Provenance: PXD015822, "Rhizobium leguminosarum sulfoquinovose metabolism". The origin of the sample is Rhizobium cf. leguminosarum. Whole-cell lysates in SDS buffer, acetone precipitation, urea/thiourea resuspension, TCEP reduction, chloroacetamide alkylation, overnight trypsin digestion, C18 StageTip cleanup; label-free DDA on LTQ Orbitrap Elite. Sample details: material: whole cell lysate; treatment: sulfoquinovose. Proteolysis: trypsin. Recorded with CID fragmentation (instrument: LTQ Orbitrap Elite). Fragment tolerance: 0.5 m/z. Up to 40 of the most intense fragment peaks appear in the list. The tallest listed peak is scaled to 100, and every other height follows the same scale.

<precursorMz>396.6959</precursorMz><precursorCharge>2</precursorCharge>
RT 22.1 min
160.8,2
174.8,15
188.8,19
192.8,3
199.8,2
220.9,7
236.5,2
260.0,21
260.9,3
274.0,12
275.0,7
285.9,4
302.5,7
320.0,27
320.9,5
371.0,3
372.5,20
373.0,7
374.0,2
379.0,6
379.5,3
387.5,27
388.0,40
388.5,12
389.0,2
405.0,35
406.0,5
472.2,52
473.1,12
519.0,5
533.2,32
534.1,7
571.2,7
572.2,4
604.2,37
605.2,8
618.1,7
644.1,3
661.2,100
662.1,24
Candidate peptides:
1. MGAQMVR - 0.99
PTMs: none
Formula: C31H57N11O9S2
Error: -1.2 ppm
Backbone bonds with an ion: 6 of 6
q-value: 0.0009
Precursor neutral mass: 791.377 Da
Peptide ends: one end was not made by the enzyme
Residues whose order the peaks leave open: none
Identified fragments: 160.8 (a(2)) | 174.8 (y(1)) | 188.8 (b(2)) | 260.0 (b(3)) | 274.0 (y(2)) | 371.0 (b(4)-NH3) | 387.5 (precursor-H2O 2+) | 405.0 (y(3)) | 406.0 (y(3) 13C) | 519.0 (b(5)) | 533.2 (y(4)) | 534.1 (y(4) 13C) | 604.2 (y(5)) | 605.2 (y(5) 13C) | 618.1 (b(6)) | 644.1 (y(6)-NH3) | 661.2 (y(6)) | 662.1 (y(6) 13C)